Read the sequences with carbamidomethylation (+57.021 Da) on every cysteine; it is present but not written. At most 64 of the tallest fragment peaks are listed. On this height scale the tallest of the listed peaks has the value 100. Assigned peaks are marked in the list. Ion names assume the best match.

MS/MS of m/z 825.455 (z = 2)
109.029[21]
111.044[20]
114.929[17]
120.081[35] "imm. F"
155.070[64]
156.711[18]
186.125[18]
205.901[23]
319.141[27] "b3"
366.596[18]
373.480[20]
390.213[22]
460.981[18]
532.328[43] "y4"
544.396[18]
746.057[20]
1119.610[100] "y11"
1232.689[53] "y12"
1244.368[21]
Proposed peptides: {"FGNVLGSSGSVIPLFR": "fairly confident, 90%"}
Matched intensity: 45%
Backbone bonds with an ion: 4 of 15
Order not fixed by the main ion series: F1-N3, G6-I12, P13-R16

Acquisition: The protein sample was treated with trypsin for digestion. Acquisition instrument: Orbitrap Fusion. Note that fragments of known charge are reported as if singly charged.